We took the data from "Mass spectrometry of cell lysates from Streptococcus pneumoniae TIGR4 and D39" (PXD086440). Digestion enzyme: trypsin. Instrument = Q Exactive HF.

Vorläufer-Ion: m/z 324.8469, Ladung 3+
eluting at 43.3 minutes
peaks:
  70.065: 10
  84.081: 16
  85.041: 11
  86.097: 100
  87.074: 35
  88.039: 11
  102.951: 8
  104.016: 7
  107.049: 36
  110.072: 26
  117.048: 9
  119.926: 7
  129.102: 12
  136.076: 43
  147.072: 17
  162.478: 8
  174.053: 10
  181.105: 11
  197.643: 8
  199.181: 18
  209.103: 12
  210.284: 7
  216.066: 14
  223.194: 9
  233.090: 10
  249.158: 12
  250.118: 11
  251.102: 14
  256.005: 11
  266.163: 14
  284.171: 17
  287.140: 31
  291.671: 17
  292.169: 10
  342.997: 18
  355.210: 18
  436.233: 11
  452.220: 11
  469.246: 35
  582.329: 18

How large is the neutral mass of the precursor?
971.519 Da, found by subtracting 1.00728 from the m/z and multiplying the difference by 3.

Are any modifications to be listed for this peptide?
No, there is none to report.

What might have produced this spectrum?
NYLLNAHK
Chance of being right: 99%

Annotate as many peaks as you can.
imm(K-17) 84.081
imm(L/I) 86.097
imm(H) 110.072
y_1-18 129.102
imm(Y) 136.076
internal AH 209.103
a_2 250.118
y_2-18 266.163
y_2 284.171
y_5^2+ 291.671
y_3 355.210
y_4-17 452.220
y_4 469.246
y_5 582.329